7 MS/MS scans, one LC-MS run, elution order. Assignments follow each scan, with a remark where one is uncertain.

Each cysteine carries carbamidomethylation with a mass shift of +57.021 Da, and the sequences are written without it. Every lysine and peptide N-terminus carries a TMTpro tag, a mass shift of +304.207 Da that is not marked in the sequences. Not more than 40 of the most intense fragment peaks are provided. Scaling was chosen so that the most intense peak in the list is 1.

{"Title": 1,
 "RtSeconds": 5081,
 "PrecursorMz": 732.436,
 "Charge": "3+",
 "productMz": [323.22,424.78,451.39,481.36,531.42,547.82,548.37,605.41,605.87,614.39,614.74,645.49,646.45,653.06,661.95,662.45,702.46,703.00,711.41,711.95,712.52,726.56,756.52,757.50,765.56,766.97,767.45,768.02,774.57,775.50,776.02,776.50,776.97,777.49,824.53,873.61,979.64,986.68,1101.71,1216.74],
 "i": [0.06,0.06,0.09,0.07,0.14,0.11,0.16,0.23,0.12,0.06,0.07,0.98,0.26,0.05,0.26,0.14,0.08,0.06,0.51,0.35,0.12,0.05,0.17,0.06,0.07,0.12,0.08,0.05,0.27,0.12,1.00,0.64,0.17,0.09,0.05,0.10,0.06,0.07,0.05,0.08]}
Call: LIPHTIN[+0.9840]DLVEPPK 98%
Modified residues: deamidation on N7 | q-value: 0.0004
Labelled peaks: y3++ = 323.22, y1 = 451.39, b2 = 531.42, b7++ = 547.82, b8++ = 605.41, y3 = 645.49, y3 isotope = 646.45, b9-H2O++ = 653.06, b9++ = 661.95, b10-H2O++ = 702.46, b10++ = 711.41, parent-H2O+++ = 726.56, y4-H2O = 756.52, b4 = 765.56, b11-H2O++ = 766.97, y4 = 774.57, y4 isotope = 775.50, b11++ = 776.02, y5 = 873.61, b6 = 979.64, y6 = 986.68, y7 = 1101.71, y8 = 1216.74

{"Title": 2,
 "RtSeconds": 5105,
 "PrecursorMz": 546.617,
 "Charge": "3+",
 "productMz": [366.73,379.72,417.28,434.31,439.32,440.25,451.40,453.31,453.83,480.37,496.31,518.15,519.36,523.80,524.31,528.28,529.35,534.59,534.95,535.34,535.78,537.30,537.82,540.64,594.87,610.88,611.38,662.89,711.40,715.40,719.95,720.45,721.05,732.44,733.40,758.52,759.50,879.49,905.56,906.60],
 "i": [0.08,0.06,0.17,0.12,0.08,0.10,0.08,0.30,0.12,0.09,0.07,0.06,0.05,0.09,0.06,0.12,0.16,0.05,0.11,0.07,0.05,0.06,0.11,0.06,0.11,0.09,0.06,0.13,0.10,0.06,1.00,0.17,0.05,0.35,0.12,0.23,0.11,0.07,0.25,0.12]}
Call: ELPNFWEQNR with an M+1 precursor 65%; other 35%
Labelled peaks: y5++ = 366.73, y3 = 417.28, b1 = 434.31, y6++ = 440.25, b5++ = 453.31, y4-H2O = 528.28, b2-H2O or y4-NH3 = 529.35, b7++ = 610.88, y5-NH3 = 715.40, y5 = 732.44, y5 isotope = 733.40, b4 = 758.52, b4 isotope = 759.50, y6 = 879.49, b5 = 905.56, b5 isotope = 906.60

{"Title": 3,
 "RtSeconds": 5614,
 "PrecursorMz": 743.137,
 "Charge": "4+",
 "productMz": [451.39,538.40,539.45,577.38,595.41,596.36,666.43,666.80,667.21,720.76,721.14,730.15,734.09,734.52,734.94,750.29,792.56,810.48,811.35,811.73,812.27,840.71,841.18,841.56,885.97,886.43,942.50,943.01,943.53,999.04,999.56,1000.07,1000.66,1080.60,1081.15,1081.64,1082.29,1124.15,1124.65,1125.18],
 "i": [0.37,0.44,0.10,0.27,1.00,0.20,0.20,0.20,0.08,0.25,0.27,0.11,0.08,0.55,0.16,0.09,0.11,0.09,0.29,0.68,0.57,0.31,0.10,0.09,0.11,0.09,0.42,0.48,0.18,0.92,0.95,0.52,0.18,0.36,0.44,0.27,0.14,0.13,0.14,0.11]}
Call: SVSVVETDYDHYALLYSQGSK 90%
Modified residues: only the fixed ones | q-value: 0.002
Labelled peaks: y1 = 451.39, y2 = 538.40, y2 isotope = 539.45, y3-H2O = 577.38, y3 = 595.41, y3 isotope = 596.36, y5 = 810.48, b13++ = 885.97, b14++ = 942.50, b15++ = 999.04, b16++ = 1080.60, b17++ = 1124.15

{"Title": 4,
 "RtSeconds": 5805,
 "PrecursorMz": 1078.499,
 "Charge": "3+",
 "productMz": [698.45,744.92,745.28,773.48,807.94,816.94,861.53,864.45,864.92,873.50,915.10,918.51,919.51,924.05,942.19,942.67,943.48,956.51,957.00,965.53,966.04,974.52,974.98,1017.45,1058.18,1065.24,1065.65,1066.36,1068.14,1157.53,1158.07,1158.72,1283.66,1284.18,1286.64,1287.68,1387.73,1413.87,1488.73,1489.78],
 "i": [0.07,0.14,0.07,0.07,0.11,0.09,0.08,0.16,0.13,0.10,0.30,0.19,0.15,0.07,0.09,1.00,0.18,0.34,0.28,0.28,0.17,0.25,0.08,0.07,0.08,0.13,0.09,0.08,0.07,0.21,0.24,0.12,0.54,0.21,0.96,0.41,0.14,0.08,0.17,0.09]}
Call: NLQHYYSYDGSLTTPPCTENVHWF 85%; other 15%
Modified residues: only the fixed ones | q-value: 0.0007
Labelled peaks: y12++ or b9++ = 744.92, b10++ = 773.48, b11++ = 816.94, b12-H2O++ or y15-H2O++ = 864.45, y15++ or b12++ = 873.50, b13-H2O++ = 915.10, b13++ = 924.05, b5-H2O = 942.67, b5-H2O isotope = 943.48, b14-H2O++ = 965.53, b14++ = 974.52, y10 = 1286.64, y11 = 1387.73, y12 or b9 = 1488.73

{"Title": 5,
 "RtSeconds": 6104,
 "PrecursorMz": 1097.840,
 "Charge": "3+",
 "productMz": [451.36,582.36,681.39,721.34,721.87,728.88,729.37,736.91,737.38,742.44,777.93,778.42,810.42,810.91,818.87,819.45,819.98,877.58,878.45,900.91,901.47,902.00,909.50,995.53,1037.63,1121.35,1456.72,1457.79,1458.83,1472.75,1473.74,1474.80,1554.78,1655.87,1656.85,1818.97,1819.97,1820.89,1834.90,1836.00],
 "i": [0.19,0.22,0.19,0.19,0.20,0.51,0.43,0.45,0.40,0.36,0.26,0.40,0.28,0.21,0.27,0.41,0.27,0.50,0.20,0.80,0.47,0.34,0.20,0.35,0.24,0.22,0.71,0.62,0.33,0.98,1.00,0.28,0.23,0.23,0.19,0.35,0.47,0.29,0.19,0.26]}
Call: DFNPVCGTDMITYPN[+0.9840]ECTLCM[+15.9949]K 45%; DFN[+0.9840]PVCGTDM[+15.9949]ITYPNECTLCMK 10%; DFNPVCGTDMITYPNECTLCM[+15.9949]K with an M+1 precursor 5%; other 40%
Labelled peaks for the leading candidate: y1 = 451.36, b3 = 681.39, b10++ = 721.34, y9++ = 737.38, b11++ = 777.93, y10++ = 818.87, b5 = 877.58, b5 isotope = 878.45, b13-H2O++ = 900.91, b6 = 1037.63, y9-NH3 = 1456.72, y9-NH3 isotope = 1457.79, y9 = 1473.74, y9 isotope = 1474.80, b11 = 1554.78, b12 = 1655.87, b12 isotope = 1656.85, b13 = 1818.97, b13 isotope = 1819.97

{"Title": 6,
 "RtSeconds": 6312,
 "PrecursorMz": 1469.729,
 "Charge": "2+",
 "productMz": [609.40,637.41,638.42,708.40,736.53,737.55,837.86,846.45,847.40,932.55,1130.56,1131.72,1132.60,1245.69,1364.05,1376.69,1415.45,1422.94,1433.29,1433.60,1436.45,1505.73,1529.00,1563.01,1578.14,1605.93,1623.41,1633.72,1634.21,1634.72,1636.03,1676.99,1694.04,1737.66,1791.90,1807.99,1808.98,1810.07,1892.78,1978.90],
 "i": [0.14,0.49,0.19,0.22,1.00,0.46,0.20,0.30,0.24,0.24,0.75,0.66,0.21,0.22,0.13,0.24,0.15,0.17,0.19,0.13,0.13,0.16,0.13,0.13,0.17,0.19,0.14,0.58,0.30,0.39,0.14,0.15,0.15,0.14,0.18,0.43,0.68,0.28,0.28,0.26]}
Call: GQFVPVGGTWVEMDGNLPSGEAMVR with an M+1 precursor 85%; GQ[+0.9840]FVPVGGTWVEMDGNLPSGEAMVR 5%
Deamidation and a 13C precursor both add about 1 Da.
Modified residues: only the fixed ones | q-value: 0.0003
Labelled peaks for the leading candidate: a3 = 609.40, b3 = 637.41, b3 isotope = 638.42, a4 = 708.40, b4 = 736.53, b4 isotope = 737.55, y8 = 846.45, b6 = 932.55, y11 = 1130.56, y11 isotope = 1131.72, y12 = 1245.69, y13 = 1376.69, y14 = 1505.73, b14 = 1807.99, b16 = 1978.90

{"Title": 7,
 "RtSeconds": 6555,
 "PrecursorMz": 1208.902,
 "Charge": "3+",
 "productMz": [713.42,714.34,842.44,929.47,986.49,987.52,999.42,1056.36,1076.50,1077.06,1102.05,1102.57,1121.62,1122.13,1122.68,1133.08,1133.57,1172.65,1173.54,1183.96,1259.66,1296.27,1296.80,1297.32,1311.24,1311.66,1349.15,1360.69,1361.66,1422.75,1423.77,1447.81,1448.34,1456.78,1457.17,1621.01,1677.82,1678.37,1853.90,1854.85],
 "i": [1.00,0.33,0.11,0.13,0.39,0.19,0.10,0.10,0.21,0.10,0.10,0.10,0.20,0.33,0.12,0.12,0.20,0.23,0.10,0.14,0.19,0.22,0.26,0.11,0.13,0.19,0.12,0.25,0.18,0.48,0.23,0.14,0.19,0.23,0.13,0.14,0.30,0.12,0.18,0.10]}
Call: STCSGDSGGPLVCDGVLQGITSWGSQ[+0.9840]PCALPR 90%
Modified residues: deamidation on Q26 | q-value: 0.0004
Labelled peaks: y6 = 713.42, y6 isotope = 714.34, y7 = 842.44, y8 = 929.47, y9 = 986.49, y9 isotope = 987.52, b7 = 999.42, b19++ = 1076.50, y20++ = 1102.05, b20++ = 1133.08, y10 = 1172.65, y10 isotope = 1173.54, b21++ = 1183.96, y11 = 1259.66, b23-H2O++ = 1311.24, y12 = 1360.69, y12 isotope = 1361.66, b12 = 1422.75, b12 isotope = 1423.77, b26-H2O++ = 1447.81, b26++ = 1457.17, b29++ = 1621.01, b16 = 1853.90, b16 isotope = 1854.85

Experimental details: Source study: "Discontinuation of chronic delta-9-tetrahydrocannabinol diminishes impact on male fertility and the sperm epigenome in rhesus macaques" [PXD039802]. Sample: Macaca mulatta. Sample conditions: run type: fraction series; material: seminal fluid; mixed conditions: pre-THC, moderate THC, heavy THC and post-discontinuation samples plus pooled reference. The digestion used trypsin. Spectra were acquired on Orbitrap Fusion. Fragment tolerance: 0.5 m/z.